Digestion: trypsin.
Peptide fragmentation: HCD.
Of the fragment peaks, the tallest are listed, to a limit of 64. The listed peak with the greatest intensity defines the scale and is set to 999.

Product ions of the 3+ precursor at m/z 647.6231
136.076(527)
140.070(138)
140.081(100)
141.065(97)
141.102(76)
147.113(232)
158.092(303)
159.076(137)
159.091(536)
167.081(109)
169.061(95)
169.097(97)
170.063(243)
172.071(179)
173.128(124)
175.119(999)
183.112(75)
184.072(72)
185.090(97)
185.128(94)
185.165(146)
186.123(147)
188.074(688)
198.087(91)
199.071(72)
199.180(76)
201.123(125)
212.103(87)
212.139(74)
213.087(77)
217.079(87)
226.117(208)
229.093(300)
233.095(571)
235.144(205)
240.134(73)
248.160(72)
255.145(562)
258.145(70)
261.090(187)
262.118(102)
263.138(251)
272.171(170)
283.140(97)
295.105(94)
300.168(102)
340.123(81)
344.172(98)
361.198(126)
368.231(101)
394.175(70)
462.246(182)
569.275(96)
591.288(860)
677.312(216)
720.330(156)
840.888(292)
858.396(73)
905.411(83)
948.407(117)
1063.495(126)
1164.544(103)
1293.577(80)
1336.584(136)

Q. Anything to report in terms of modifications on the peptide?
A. None to report.

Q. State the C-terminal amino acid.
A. That is arginine (R).

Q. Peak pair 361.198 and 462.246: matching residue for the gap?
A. Observed difference: 101.048. Matching residue: threonine (T). Residue mass: 101.048.

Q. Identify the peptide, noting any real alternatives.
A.
1. MEGGNVGDTGFREETWR 99%

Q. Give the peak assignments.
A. 175.12: y1 | 361.20: y2 | 462.25: y3 | 591.29: y4 | 720.33: y5 | 677.31: y11^2 | 840.89: y15^2 | 905.41: y16^2 | 261.09: b2 | 158.09: y1-NH3 | 344.17: y2-NH3 | 1063.50: y8-NH3 | 1164.54: y9-NH3 | 1336.58: y11-NH3 | 233.10: a2 | 141.07: internal TG-H2O | 159.08: internal TG | 172.07: internal GN | 229.09: internal GGN | 159.09: Imm-W